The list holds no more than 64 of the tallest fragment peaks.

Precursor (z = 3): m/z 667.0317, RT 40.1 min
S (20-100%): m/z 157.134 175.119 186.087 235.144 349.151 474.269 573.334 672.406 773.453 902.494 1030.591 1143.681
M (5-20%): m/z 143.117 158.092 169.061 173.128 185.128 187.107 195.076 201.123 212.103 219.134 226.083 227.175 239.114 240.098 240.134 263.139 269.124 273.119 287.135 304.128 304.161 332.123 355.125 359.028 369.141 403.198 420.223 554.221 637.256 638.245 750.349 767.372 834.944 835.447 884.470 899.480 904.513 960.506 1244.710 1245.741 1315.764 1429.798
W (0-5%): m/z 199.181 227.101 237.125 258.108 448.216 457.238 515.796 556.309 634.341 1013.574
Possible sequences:
* ALQQENATLKETVVGLER (near certain)
Modifications: none
Chemical formula: C85H147N25O30
Monoisotopic mass: 1998.0746 Da
Precursor mass error: -0.6 ppm
Share of listed intensity explained: 60%
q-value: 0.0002
Protein: Microtubule integrity protein mal3 (MMYC01_207854, A0A175W071)
Position in protein: 181-198
Neutral mass: 1998.073 Da
Termini: one end was not made by the enzyme
Assignments: 157.134 [a2], 158.092 [y1-NH3], 173.128 [int. TV-CO], 175.119 [y1], 185.128 [b2], 186.087 [int. NA], 201.123 [int. TV], 240.098 [int. QE-H2O], 258.108 [int. QE], 287.135 [y2-NH3], 304.161 [y2], 457.238 [y4-NH3], 474.269 [y4], 515.796 [y9²⁺], 556.309 [y5-NH3], 573.334 [y5], 672.406 [y6], 773.453 [y7], 834.944 [y15-H2O²⁺], 835.447 [y15-NH3²⁺], 884.470 [y8-H2O], 899.480 [y16-NH3²⁺], 902.494 [y8], 1013.574 [y9-NH3], 1030.591 [y9], 1143.681 [y10], 1244.710 [y11], 1315.764 [y12], 1429.798 [y13]

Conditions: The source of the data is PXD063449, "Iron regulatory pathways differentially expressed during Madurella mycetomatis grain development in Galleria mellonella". The analysed material came from Madurella mycetomatis. Madurella mycetomatis grain formation was studied in a Galleria mellonella larval infection model by transcriptomics. Sample details: strain: MM55; material: mycelia; treatment: iron limitation; time: 7 days; medium: iron-deplete yeast nitrogen base with glucose and glutamine, pH 6.5; extract: SDS lysate, FASP tryptic digest. Protease used: trypsin. Recorded with HCD fragmentation (instrument: Q Exactive).